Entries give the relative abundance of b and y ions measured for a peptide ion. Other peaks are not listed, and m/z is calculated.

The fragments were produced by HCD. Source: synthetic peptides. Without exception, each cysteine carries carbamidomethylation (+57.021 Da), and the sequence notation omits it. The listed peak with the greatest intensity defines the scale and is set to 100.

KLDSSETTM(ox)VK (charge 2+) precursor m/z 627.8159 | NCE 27
147.113 = 19 "y1"; 242.186 = 20 "b2"; 246.181 = 10 "y2"; 357.213 = 20 "b3"; 444.245 = 8 "b4"; 595.312 = 19 "y5"; 660.320 = 7 "b6"; 724.355 = 10 "y6"; 811.387 = 17 "y7"; 898.419 = 48 "y8";
1009.451 = 15 "b9"; 1013.446 = 100 "y9"; 1108.519 = 21 "b10"; 1126.530 = 79 "y10"

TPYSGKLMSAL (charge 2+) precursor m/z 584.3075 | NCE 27
132.102 = 22 "y1"; 199.108 = 30 "b2"; 203.139 = 15 "y2"; 290.171 = 7 "y3"; 362.171 = 14 "b3"; 421.212 = 4 "y4"; 449.203 = 10 "b4"; 483.242 = 5 "b9++"; 485.257 = 9 "y9++"; 518.760 = 18 "b10++";
533.784 = 100 "y10++"; 534.296 = 45 "y5"; 634.320 = 4 "b6"; 719.412 = 25 "y7"; 747.404 = 7 "b7"; 806.444 = 70 "y8"; 878.444 = 12 "b8"; 965.476 = 12 "b9"; 969.507 = 57 "y9"; 1036.513 = 14 "b10";
1066.560 = 4 "y10"

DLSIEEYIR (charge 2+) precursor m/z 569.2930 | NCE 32
175.119 = 11 "y1"; 229.118 = 39 "b2"; 288.203 = 5 "y2"; 316.150 = 19 "b3"; 355.179 = 1 "y5++"; 411.721 = 1 "y6++"; 429.234 = 1 "b4"; 451.266 = 12 "y3"; 455.237 = 1 "y7++"; 511.779 = 1 "y8++";
558.277 = 1 "b5"; 580.309 = 25 "y4"; 709.352 = 85 "y5"; 822.436 = 33 "y6"; 909.468 = 100 "y7"

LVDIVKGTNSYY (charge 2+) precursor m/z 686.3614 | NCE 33
182.081 = 52 "y1"; 213.160 = 59 "b2"; 328.187 = 100 "b3"; 345.145 = 22 "y2"; 432.177 = 1 "y3"; 441.271 = 31 "b4"; 470.777 = 1 "b9++"; 514.293 = 2 "b10++"; 540.339 = 12 "b5"; 647.267 = 1 "y5";
668.434 = 1 "b6"; 704.289 = 1 "y6"; 725.456 = 3 "b7"; 826.503 = 4 "b8"; 832.384 = 22 "y7"; 931.452 = 16 "y8"; 940.546 = 5 "b9"; 1027.578 = 14 "b10"; 1044.536 = 5 "y9"; 1159.563 = 26 "y10";
1190.642 = 2 "b11"; 1258.631 = 3 "y11"

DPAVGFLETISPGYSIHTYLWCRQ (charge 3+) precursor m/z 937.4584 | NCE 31
147.076 = 1 "y1"; 213.087 = 30 "b2"; 284.124 = 100 "b3"; 303.178 = 3 "y2"; 383.193 = 13 "b4"; 440.214 = 17 "b5"; 463.208 = 10 "y3"; 582.274 = 5 "y8++"; 587.282 = 14 "b6"; 649.287 = 15 "y4";
682.332 = 2 "y10++"; 700.366 = 8 "b7"; 762.372 = 12 "y5"; 763.864 = 3 "y11++"; 829.409 = 5 "b8"; 840.901 = 32 "y13++"; 884.417 = 20 "y14++"; 925.435 = 14 "y6"; 930.457 = 2 "b9"; 940.959 = 5 "y15++";
991.483 = 8 "y16++"; 1026.483 = 18 "y7"; 1056.004 = 6 "y17++"; 1112.546 = 6 "y18++"; 1163.542 = 22 "y8"; 1186.081 = 2 "y19++"; 1214.591 = 9 "y20++"; 1264.126 = 2 "y21++"; 1276.625 = 4 "y9"; 1363.658 = 10 "y10";
1526.721 = 2 "y11"; 1583.742 = 4 "y12"; 1680.795 = 23 "y13"; 1767.827 = 12 "y14"; 1880.911 = 3 "y15"; 1981.959 = 2 "y16"

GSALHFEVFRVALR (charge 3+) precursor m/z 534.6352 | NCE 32
145.061 = 3 "b2"; 175.119 = 6 "y1"; 216.098 = 6 "b3"; 329.182 = 3 "b4"; 359.240 = 1 "y3"; 381.243 = 1 "y6++"; 430.777 = 8 "y7++"; 458.309 = 3 "y4"; 466.241 = 5 "b5"; 495.298 = 12 "y8++";
568.832 = 60 "y9++"; 572.799 = 1 "b10++"; 637.362 = 100 "y10++"; 657.851 = 2 "b12++"; 693.904 = 30 "y11++"; 729.422 = 14 "y12++"; 742.352 = 3 "b7"; 841.420 = 1 "b8"

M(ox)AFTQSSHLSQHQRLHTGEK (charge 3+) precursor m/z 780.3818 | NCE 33
219.080 = 47 "b2"; 366.148 = 39 "b3"; 553.297 = 7 "y9++"; 571.283 = 10 "y5"; 785.914 = 28 "y13++"; 829.430 = 13 "y14++"; 872.945 = 63 "y15++"; 936.975 = 39 "y16++"; 987.499 = 100 "y17++"; 1061.033 = 63 "y18++";
1096.551 = 10 "y19++"; 1097.016 = 13 "b19++"

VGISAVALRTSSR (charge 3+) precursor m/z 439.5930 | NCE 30
157.097 = 5 "b2"; 175.119 = 4 "y1"; 349.183 = 1 "y3"; 360.212 = 1 "y6++"; 395.730 = 2 "y7++"; 445.264 = 6 "y8++"; 450.231 = 2 "y4"; 480.783 = 16 "y9++"; 524.299 = 88 "y10++"; 571.830 = 1 "b12++";
580.841 = 26 "y11++"; 609.352 = 100 "y12++"

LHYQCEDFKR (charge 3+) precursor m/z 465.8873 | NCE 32
152.111 = 1 "y2++"; 175.119 = 45 "y1"; 225.645 = 68 "y3++"; 251.150 = 100 "b2"; 271.640 = 6 "b4++"; 283.158 = 11 "y4++"; 303.214 = 31 "y2"; 347.680 = 1 "y5++"; 414.214 = 26 "b3"; 427.695 = 14 "y6++";
450.282 = 62 "y3"; 491.724 = 11 "y7++"; 542.272 = 16 "b4"; 547.224 = 2 "b8++"; 565.309 = 63 "y4"; 573.256 = 46 "y8++"; 641.785 = 24 "y9++"; 694.352 = 31 "y5"; 702.303 = 6 "b5"; 831.345 = 1 "b6";
854.383 = 71 "y6"; 946.372 = 4 "b7"; 982.441 = 12 "y7"; 1145.504 = 4 "y8"

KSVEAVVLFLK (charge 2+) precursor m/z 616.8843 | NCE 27
147.113 = 22 "y1"; 216.134 = 11 "b2"; 260.197 = 19 "y2"; 315.203 = 6 "b3"; 407.265 = 13 "y3"; 413.755 = 3 "b8++"; 444.245 = 7 "b4"; 487.289 = 6 "b9++"; 515.282 = 5 "b5"; 520.349 = 12 "y4";
614.351 = 8 "b6"; 619.418 = 13 "y5"; 713.419 = 10 "b7"; 718.486 = 14 "y6"; 789.523 = 23 "y7"; 826.503 = 25 "b8"; 918.566 = 35 "y8"; 973.572 = 31 "b9"; 1017.634 = 41 "y9"; 1086.656 = 28 "b10";
1104.666 = 100 "y10"

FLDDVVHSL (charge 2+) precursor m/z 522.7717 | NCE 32
110.071 = 37 "Imm-H"; 132.102 = 2 "y1"; 219.134 = 5 "y2"; 261.160 = 26 "b2"; 356.193 = 100 "y3"; 376.187 = 6 "b3"; 413.708 = 1 "b7++"; 449.237 = 1 "y8++"; 455.261 = 20 "y4"; 491.214 = 3 "b4";
554.330 = 11 "y5"; 590.282 = 1 "b5"; 669.357 = 17 "y6"; 689.350 = 1 "b6"; 784.384 = 81 "y7"; 826.409 = 1 "b7"; 897.468 = 22 "y8"

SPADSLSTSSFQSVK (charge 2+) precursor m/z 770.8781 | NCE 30
147.113 = 14 "y1"; 185.092 = 39 "b2"; 246.181 = 6 "y2"; 256.129 = 27 "b3"; 333.213 = 17 "y3"; 371.156 = 49 "b4"; 458.188 = 22 "b5"; 461.272 = 10 "y4"; 571.272 = 15 "b6"; 608.340 = 9 "y5";
658.304 = 5 "b7"; 695.372 = 14 "y6"; 727.362 = 24 "y14++"; 759.352 = 2 "b8"; 782.404 = 27 "y7"; 846.384 = 1 "b9"; 883.452 = 36 "y8"; 970.484 = 100 "y9"; 1080.484 = 1 "b11"; 1083.568 = 31 "y10";
1170.600 = 35 "y11"; 1208.543 = 2 "b12"; 1285.627 = 28 "y12"; 1356.664 = 19 "y13"

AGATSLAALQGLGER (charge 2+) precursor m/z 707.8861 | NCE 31
129.066 = 7 "b2"; 175.119 = 20 "y1"; 200.103 = 17 "b3"; 301.151 = 17 "b4"; 304.162 = 4 "y2"; 361.183 = 23 "y3"; 388.183 = 8 "b5"; 474.267 = 9 "y4"; 501.267 = 10 "b6"; 531.289 = 40 "y5";
572.304 = 7 "b7"; 643.341 = 10 "b8"; 659.347 = 41 "y6"; 772.431 = 48 "y7"; 843.468 = 71 "y8"; 914.505 = 100 "y9"; 1027.589 = 25 "y10"; 1114.621 = 27 "y11"; 1215.669 = 5 "y12"